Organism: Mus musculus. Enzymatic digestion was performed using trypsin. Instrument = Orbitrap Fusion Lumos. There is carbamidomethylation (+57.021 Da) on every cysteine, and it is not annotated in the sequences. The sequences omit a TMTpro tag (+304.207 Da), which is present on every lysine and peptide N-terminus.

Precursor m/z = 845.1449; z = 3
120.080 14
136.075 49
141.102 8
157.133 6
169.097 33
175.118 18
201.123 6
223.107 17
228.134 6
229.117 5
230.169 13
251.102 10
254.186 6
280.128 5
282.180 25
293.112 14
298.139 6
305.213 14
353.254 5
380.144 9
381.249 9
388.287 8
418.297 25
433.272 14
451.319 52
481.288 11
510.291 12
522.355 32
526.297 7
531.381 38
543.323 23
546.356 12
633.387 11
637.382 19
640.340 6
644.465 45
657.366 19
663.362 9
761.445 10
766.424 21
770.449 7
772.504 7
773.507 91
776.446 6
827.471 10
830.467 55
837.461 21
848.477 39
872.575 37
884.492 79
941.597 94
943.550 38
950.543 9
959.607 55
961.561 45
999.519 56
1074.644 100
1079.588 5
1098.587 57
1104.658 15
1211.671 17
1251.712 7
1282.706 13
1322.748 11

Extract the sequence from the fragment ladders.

Neutral precursor mass: 2532.413 Da, from m/z 845.1449 at charge 3+.

Start at 19.018 (water plus a proton) and follow the y series from the C-terminus:
y1 175.118: +156.100 = R
y(n) 543.323: +368.205 = an open gap
y(n) 657.366: +114.043 = N
y(n) 770.449: +113.083 = L/I
y(n) 827.471: +57.022 = G
y(n) 884.492: +57.021 = G
y(n) 999.519: +115.027 = D
y(n) 1098.587: +99.068 = V
y(n) 1211.671: +113.084 = L/I
y(n) 1282.706: +71.035 = A
MH+ minus the last y ion: 1250.71 = an open gap

From the N-terminus, the b series, with one proton (1.007) as its origin:
b1 418.297: +417.290 = L/I with the terminal +304.21
b2 531.381: +113.084 = L/I
b3 644.465: +113.084 = L/I
b4 773.507: +129.042 = E
b5 872.575: +99.068 = V
b6 959.607: +87.032 = S
b8 1251.712: +292.105 = a gap that fits E + Y (order open)
b9 1322.748: +71.036 = A

What the steps support is LLLEVS{292.105}ALVDGGLN{368.205}R; they leave the rest open. L = Leu or Ile.

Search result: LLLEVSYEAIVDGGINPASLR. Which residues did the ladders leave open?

- YE: calculated 292.106, observed 292.105
- PASL: calculated 368.206, observed 368.205
Peptide mass: 2532.412 Da (calculated).

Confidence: 99%
Fragment assignments: 175.118 y1 +R; 543.323 y5; 657.366 y6 +N; 770.449 y7 +I; 827.471 y8 +G; 884.492 y9 +G; 999.519 y10 +D; 1098.587 y11 +V; 1211.671 y12 +I; 1282.706 y13 +A; 418.297 b1 +L; 531.381 b2 +L; 644.465 b3 +L; 773.507 b4 +E; 872.575 b5 +V; 959.607 b6 +S; 1251.712 b8 +YE; 1322.748 b9 +A; 526.297 y5-NH3; 640.340 y6-NH3; 941.597 b6-H2O; 1104.658 b7-H2O; 141.102 int(PA-CO); 169.097 int(PA); 201.123 int(SL); 223.107 int(SY-CO); 228.134 int(IN); 229.117 int(EV); 251.102 int(SY); 293.112 int(YE); 380.144 int(SYE); 136.075 immonium Y; 305.213 intact tag